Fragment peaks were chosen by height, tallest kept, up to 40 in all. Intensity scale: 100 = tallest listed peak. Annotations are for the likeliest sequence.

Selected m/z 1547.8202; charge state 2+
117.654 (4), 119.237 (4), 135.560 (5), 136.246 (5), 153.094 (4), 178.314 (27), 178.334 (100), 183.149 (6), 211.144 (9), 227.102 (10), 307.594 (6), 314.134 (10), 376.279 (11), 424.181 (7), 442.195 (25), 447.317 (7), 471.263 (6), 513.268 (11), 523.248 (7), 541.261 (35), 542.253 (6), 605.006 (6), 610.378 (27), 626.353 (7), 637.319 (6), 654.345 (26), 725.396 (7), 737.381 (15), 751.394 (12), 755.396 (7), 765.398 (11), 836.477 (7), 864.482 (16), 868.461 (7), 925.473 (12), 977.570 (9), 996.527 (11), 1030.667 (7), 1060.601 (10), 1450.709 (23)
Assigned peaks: PESQV internal (541.261), y3 (610.378), PESQVI internal (654.345), PESQ internal (442.195), y11 (1450.709), b8 (864.482), y6 (925.473), y1 (376.279), y7 (996.527), PES internal (314.134), b10-H2O (1060.601), b9 (977.570), b2 (211.144), y4 (725.396), y2 (447.317), a2 (183.149)
First choice: LPIPESQVITINPELPVEEAAEDYAK[+229.1629]
Certainty: 90%
Monoisotopic mass: 3093.6325 Da; Error: -2.1 ppm; Explained intensity: 46%; Backbone bonds with an ion: 10 of 25; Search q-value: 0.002; Protein: 6-phosphogluconolactonase (PGLS, O95336); Residues: 103-128; Species: Homo sapiens; Neutral mass: 3093.626 Da; Residues whose order the peaks leave open: L1-P2, I3-V8, T10-L15, P16-E19, A21-E22

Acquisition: The biological material was derived from Homo sapiens. The sample: material: cultured cells. Protein cleavage by trypsin. Setup: Orbitrap Fusion Lumos, HCD.